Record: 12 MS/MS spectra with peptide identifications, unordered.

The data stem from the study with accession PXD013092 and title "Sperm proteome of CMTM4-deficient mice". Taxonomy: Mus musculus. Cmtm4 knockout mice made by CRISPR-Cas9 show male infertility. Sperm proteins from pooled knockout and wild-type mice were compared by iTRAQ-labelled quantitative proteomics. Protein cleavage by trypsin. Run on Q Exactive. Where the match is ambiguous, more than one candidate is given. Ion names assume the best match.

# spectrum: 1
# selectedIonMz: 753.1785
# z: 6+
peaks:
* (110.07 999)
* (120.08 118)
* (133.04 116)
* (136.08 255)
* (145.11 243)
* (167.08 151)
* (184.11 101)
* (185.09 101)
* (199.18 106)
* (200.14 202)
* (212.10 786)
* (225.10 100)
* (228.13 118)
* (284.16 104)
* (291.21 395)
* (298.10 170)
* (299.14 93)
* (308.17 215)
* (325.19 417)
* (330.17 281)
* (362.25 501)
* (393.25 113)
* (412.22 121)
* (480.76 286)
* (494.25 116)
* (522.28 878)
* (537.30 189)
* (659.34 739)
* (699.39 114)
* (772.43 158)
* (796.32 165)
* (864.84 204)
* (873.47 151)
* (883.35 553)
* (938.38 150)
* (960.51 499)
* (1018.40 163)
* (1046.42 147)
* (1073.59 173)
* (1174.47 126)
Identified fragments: 291.21 -> y1 +K(itraq4), 362.25 -> y2 +A, 522.28 -> y3 +C(cam), 659.34 -> y4 +H, 330.17 -> y4 2+, 772.43 -> y5 +I, 873.47 -> y6 +T, 960.51 -> y7 +S, 480.76 -> y7 2+, 1073.59 -> y8 +I, 537.30 -> y8 2+, 699.39 -> y11 2+ +PNL, 308.17 -> b1 +(itraq4)-Y, 494.25 -> b2 +W, 883.35 -> b5 +C(cam)ND, 1046.42 -> b6 +Y, 1174.47 -> b7 +Q, 864.84 -> b12 2+, 938.38 -> b13 2+ +F, 1018.40 -> b14 2+ +C(cam), 796.32 -> b17 3+ +HVD, 167.08 -> internal-SP-H2O, 184.11 -> internal-PN-CO, 185.09 -> internal-SP, 200.14 -> internal-NL-CO, 212.10 -> internal-PN, 225.10 -> internal-SH, 228.13 -> internal-NL, 298.10 -> internal-C(cam)H, 299.14 -> internal-SPN, 325.19 -> internal-PNL, 412.22 -> internal-LSPN, 110.07 -> Imm-H, 120.08 -> Imm-F, 133.04 -> Imm-C(cam), 136.08 -> Imm-Y, 145.11 -> intact tag
Peptide call: (itraq4)-YWC(cam)NDYQSHSENFC(cam)HVDC(cam)QELLSPNLISTIHC(cam)AK(itraq4) [99%]
Observed mass: 4513.027 Da

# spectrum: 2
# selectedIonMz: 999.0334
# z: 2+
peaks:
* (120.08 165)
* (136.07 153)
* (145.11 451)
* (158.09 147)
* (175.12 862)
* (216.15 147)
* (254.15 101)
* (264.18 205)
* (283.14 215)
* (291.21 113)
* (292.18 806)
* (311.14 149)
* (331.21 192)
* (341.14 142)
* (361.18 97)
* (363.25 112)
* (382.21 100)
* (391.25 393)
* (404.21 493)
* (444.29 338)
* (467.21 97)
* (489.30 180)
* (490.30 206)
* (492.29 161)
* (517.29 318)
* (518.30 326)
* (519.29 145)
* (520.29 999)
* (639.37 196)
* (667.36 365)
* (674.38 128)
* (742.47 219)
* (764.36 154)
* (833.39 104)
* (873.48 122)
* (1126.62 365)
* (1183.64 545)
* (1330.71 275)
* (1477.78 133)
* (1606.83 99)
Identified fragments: 175.12 -> y1 +R, 361.18 -> y3 +AD, 674.38 -> y6 +LSI, 873.48 -> y8 +AQ, 1126.62 -> y11 +PGV, 1183.64 -> y12 +G, 1330.71 -> y13 +F, 1477.78 -> y14 +F, 1606.83 -> y15 +E, 292.18 -> b1 +(itraq4)-F, 391.25 -> b2 +V, 520.29 -> b3 +E, 667.36 -> b4 +F, 158.09 -> y1-NH3, 264.18 -> a1, 363.25 -> a2, 492.29 -> a3, 639.37 -> a4, 254.15 -> internal-PGV, 120.08 -> Imm-F, 145.11 -> intact tag
Peptide call: (itraq4)-FVEFFGPGVAQLSIADR [99%]
Observed mass: 1996.052 Da

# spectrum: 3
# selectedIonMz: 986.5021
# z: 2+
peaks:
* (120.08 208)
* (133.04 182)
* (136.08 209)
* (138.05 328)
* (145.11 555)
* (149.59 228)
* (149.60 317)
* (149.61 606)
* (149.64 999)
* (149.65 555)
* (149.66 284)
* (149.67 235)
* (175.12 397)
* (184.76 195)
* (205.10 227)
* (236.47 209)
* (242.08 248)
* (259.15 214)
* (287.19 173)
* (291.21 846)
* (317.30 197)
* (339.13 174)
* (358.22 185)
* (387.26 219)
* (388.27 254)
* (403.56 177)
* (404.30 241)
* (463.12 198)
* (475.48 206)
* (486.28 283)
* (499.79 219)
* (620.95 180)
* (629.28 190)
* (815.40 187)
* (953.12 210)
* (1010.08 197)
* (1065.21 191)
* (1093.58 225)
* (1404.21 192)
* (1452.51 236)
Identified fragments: 291.21 -> y1 +K(itraq4), 404.30 -> y2 +L, 259.15 -> b1 +(itraq4)-N, 358.22 -> b2 +V, 486.28 -> b3 +Q, 815.40 -> b6 +AEE, 120.08 -> Imm-F, 145.11 -> intact tag
Peptide call: (itraq4)-NVQAEEM(ox)VEFSSGLK(itraq4) [90%]
Observed mass: 1970.990 Da

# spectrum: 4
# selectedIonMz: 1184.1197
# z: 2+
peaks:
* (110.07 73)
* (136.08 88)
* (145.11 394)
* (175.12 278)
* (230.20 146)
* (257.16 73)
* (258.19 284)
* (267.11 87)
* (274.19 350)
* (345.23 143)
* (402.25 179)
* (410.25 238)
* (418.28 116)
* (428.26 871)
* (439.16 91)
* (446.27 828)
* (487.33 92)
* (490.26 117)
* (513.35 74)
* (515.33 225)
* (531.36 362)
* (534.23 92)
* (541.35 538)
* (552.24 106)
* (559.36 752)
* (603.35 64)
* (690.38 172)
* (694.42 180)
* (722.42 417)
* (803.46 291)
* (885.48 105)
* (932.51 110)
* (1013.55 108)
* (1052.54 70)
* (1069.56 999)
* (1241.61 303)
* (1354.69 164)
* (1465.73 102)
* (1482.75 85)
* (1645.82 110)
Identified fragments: 175.12 -> y1 +R, 274.19 -> y2 +V, 490.26 -> y4 +SE, 603.35 -> y5 +L, 690.38 -> y6 +S, 803.46 -> y7 +L, 932.51 -> y8 +E, 1069.56 -> y9 +H, 1241.61 -> y11 +GD, 1354.69 -> y12 +L, 1482.75 -> y13 +Q, 1645.82 -> y14 +Y, 258.19 -> b1 +(itraq4)-I, 345.23 -> b2 +S, 446.27 -> b3 +T, 559.36 -> b4 +L, 722.42 -> b5 +Y, 885.48 -> b6 +Y, 1013.55 -> b7 +Q, 257.16 -> y2-NH3, 1052.54 -> y9-NH3, 1465.73 -> y13-NH3, 428.26 -> b3-H2O, 541.35 -> b4-H2O, 230.20 -> a1, 418.28 -> a3, 531.36 -> a4, 694.42 -> a5, 267.11 -> internal-HE, 439.16 -> internal-GDHE, 110.07 -> Imm-H, 136.08 -> Imm-Y, 145.11 -> intact tag
Peptide call: (itraq4)-ISTLYYQLGDHELSLSEVR [99%]
Observed mass: 2366.225 Da

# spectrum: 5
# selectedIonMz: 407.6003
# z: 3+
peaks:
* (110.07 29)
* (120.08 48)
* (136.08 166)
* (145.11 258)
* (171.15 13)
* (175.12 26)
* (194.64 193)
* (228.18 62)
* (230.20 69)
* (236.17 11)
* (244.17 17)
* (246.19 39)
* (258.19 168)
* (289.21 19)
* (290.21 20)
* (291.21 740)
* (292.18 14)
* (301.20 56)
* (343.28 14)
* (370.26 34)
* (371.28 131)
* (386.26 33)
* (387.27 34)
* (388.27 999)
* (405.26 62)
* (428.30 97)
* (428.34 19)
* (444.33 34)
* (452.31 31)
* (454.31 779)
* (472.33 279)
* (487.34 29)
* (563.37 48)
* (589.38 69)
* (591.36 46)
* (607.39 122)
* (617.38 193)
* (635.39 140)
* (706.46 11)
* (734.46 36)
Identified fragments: 291.21 -> y1 +K(itraq4), 388.27 -> y2 +P, 194.64 -> y2 2+, 487.34 -> y3 +V, 258.19 -> b1 +(itraq4)-I, 371.28 -> b2 +L, 472.33 -> b3 +T, 635.39 -> b4 +Y, 734.46 -> b5 +V, 370.26 -> y2-H2O, 454.31 -> b3-H2O, 617.38 -> b4-H2O, 230.20 -> a1, 343.28 -> a2, 444.33 -> a3, 607.39 -> a4, 706.46 -> a5, 136.08 -> Imm-Y, 145.11 -> intact tag
Peptide call: (itraq4)-ILTYVVPK(itraq4) [99%]
Observed mass: 1219.779 Da

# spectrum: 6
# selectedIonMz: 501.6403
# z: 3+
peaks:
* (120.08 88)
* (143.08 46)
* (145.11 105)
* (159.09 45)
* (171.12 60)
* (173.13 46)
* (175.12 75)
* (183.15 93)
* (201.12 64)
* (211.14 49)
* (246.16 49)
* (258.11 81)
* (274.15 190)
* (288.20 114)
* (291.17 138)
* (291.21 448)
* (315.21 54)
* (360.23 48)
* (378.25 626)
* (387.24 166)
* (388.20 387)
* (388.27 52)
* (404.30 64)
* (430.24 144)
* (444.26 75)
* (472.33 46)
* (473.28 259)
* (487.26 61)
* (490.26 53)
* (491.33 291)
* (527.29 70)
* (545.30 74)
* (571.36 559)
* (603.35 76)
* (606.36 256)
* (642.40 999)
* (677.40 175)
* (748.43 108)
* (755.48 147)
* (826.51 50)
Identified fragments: 291.21 -> y1 +K(itraq4), 378.25 -> y2 +S, 491.33 -> y3 +L, 606.36 -> y4 +D, 677.40 -> y5 +A, 748.43 -> y6 +A, 274.15 -> b1 +(itraq4)-E, 387.24 -> b2 +I, 571.36 -> b4 +LA, 642.40 -> b5 +A, 755.48 -> b6 +I, 826.51 -> b7 +A, 360.23 -> y2-H2O, 246.16 -> a1, 472.33 -> a3, 143.08 -> internal-AA, 173.13 -> internal-LS-CO, 201.12 -> internal-LS, 258.11 -> internal-AAD, 145.11 -> intact tag
Peptide call: (itraq4)-EILAAIAADLSK(itraq4) [99%]
Observed mass: 1501.899 Da

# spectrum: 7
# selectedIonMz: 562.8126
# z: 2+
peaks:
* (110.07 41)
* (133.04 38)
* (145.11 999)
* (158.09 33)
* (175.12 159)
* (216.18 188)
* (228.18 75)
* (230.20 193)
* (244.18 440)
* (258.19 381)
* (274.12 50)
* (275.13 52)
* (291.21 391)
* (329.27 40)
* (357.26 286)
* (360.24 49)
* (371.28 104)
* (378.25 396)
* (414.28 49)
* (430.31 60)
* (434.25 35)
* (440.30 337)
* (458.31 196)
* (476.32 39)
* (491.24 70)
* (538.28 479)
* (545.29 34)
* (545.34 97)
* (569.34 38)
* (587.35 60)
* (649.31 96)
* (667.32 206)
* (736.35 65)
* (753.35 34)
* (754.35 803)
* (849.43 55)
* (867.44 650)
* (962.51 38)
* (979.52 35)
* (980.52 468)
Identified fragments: 291.21 -> y1 +K(itraq4), 378.25 -> y2 +S, 538.28 -> y3 +C(cam), 667.32 -> y4 +E, 754.35 -> y5 +S, 867.44 -> y6 +I, 258.19 -> b1 +(itraq4)-I, 371.28 -> b2 +I, 458.31 -> b3 +S, 587.35 -> b4 +E, 360.24 -> y2-H2O, 649.31 -> y4-H2O, 736.35 -> y5-H2O, 849.43 -> y6-H2O, 440.30 -> b3-H2O, 569.34 -> b4-H2O, 230.20 -> a1, 430.31 -> a3, 133.04 -> Imm-C(cam), 145.11 -> intact tag
Peptide call: (itraq4)-IISEC(cam)SK(itraq4) [98%]
Observed mass: 1123.611 Da

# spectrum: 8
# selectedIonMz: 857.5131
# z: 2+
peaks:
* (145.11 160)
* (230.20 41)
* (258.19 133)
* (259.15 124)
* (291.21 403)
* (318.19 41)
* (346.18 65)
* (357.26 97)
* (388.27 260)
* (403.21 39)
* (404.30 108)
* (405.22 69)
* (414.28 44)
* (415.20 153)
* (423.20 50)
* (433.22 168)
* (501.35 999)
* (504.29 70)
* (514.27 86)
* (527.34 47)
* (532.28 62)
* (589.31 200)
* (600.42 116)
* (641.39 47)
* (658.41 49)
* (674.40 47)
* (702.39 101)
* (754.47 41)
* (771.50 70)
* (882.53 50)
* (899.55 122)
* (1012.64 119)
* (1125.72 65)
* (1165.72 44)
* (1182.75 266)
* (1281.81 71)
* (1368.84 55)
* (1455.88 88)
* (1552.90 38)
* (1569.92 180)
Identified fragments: 291.21 -> y1 +K(itraq4), 388.27 -> y2 +P, 658.41 -> y4 +NR, 771.50 -> y5 +L, 899.55 -> y6 +Q, 1012.64 -> y7 +I, 1125.72 -> y8 +L, 1182.75 -> y9 +G, 1281.81 -> y10 +V, 1368.84 -> y11 +S, 1455.88 -> y12 +S, 259.15 -> b1 +(itraq4)-N, 346.18 -> b2 +S, 433.22 -> b3 +S, 532.28 -> b4 +V, 589.31 -> b5 +G, 702.39 -> b6 +L, 527.34 -> y3-NH3, 641.39 -> y4-NH3, 754.47 -> y5-NH3, 882.53 -> y6-NH3, 1165.72 -> y9-NH3, 415.20 -> b3-H2O, 514.27 -> b4-H2O, 318.19 -> a2, 405.22 -> a3, 504.29 -> a4, 674.40 -> a6, 145.11 -> intact tag
Peptide call: (itraq4)-NSSVGLIQLNRPK(itraq4) [99%]
Observed mass: 1713.012 Da

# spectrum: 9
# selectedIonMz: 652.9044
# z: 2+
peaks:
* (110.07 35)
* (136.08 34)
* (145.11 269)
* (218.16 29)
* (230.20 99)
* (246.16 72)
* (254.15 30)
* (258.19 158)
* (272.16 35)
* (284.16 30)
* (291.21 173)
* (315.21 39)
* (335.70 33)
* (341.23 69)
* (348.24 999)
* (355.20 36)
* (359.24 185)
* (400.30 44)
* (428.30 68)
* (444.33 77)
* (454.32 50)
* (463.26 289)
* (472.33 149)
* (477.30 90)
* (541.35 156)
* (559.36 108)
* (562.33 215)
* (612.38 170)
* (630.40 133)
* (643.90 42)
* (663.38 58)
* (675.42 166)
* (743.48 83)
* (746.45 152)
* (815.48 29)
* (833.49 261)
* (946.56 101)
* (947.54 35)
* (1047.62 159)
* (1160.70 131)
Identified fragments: 291.21 -> y1 +K(itraq4), 348.24 -> y2 +G, 463.26 -> y3 +D, 562.33 -> y4 +V, 675.42 -> y5 +L, 746.45 -> y6 +A, 833.49 -> y7 +S, 1047.62 -> y9 +TL, 258.19 -> b1 +(itraq4)-L, 359.24 -> b2 +T, 472.33 -> b3 +L, 559.36 -> b4 +S, 630.40 -> b5 +A, 743.48 -> b6 +L, 815.48 -> y7-H2O, 341.23 -> b2-H2O, 454.32 -> b3-H2O, 541.35 -> b4-H2O, 612.38 -> b5-H2O, 230.20 -> a1, 444.33 -> a3, 643.90 -> parent-H2O 2+, 254.15 -> internal-LSA-H2O, 272.16 -> internal-LSA, 145.11 -> intact tag
Peptide call: (itraq4)-LTLSALVDGK(itraq4) [99%]
Observed mass: 1303.794 Da

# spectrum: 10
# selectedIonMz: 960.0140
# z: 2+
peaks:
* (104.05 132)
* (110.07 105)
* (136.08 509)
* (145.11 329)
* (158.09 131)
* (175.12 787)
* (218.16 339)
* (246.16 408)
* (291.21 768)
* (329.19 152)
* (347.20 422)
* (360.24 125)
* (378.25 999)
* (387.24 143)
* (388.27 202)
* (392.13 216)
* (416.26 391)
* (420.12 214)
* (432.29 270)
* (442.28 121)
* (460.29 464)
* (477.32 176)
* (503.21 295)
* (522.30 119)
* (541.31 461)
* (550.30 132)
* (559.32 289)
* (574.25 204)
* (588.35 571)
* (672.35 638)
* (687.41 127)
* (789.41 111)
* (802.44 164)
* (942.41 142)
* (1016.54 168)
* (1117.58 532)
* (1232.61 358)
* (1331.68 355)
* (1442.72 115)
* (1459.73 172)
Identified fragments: 175.12 -> y1 +R, 559.32 -> y5, 789.41 -> y7 +TE, 1016.54 -> y9 +LN, 1117.58 -> y10 +T, 1232.61 -> y11 +D, 1331.68 -> y12 +V, 1459.73 -> y13 +Q, 246.16 -> b1 +(itraq4)-T, 347.20 -> b2 +T, 460.29 -> b3 +L, 588.35 -> b4 +Q, 687.41 -> b5 +V, 802.44 -> b6 +D, 158.09 -> y1-NH3, 541.31 -> y5-H2O, 1442.72 -> y13-NH3, 329.19 -> b2-H2O, 442.28 -> b3-H2O, 218.16 -> a1, 432.29 -> a3, 145.11 -> intact tag
Peptide call: (itraq4)-TTLQVDTLNTELAAER [99%]
Observed mass: 1918.013 Da

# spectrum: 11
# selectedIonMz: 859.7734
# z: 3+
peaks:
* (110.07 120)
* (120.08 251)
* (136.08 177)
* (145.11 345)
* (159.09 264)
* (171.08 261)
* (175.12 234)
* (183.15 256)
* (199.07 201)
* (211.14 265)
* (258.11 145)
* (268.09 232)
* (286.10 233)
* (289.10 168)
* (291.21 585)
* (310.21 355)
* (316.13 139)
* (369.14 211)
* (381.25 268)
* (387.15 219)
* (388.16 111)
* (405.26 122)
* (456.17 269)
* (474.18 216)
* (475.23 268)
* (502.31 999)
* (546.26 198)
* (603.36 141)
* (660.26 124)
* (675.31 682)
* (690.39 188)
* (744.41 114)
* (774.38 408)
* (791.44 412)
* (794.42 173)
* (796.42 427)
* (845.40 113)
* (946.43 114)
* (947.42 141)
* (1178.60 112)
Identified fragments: 291.21 -> y1 +K(itraq4), 405.26 -> y2 +N, 502.31 -> y3 +P, 603.36 -> y4 +T, 690.39 -> y5 +S, 791.44 -> y6 +T, 1178.60 -> y9 +C(cam)QV, 199.07 -> b2-H2O, 286.10 -> b3-H2O, 387.15 -> b4-H2O, 474.18 -> b5-H2O, 660.26 -> b6-H2O, 310.21 -> internal-PLV, 381.25 -> internal-PLVA, 388.16 -> internal-VC(cam)Q, 159.09 -> Imm-W, 145.11 -> intact tag
Peptide call: (ac)-SSSTSWELPLVAVC(cam)QVTSTPNK(itraq4) [90%]
Observed mass: 2576.298 Da

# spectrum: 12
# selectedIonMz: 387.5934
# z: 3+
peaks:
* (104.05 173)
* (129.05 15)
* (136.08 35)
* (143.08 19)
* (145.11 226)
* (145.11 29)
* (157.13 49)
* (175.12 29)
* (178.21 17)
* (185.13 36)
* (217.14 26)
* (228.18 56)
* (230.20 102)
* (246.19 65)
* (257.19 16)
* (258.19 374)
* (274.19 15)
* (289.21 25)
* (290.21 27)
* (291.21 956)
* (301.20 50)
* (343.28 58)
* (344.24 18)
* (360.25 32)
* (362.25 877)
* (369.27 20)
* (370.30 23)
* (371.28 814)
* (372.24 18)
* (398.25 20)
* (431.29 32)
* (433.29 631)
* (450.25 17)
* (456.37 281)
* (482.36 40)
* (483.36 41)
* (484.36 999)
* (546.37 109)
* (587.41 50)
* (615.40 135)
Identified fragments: 291.21 -> y1 +K(itraq4), 362.25 -> y2 +A, 433.29 -> y3 +A, 546.37 -> y4 +L, 258.19 -> b1 +(itraq4)-L, 371.28 -> b2 +L, 484.36 -> b3 +L, 615.40 -> b4 +M, 274.19 -> y1-NH3, 344.24 -> y2-H2O, 230.20 -> a1, 343.28 -> a2, 456.37 -> a3, 587.41 -> a4, 143.08 -> internal-AA, 157.13 -> internal-LA-CO, 185.13 -> internal-LA, 104.05 -> Imm-M, 145.11 -> intact tag
Peptide call: (itraq4)-LLLMLAAK(itraq4) [99%]
Observed mass: 1159.758 Da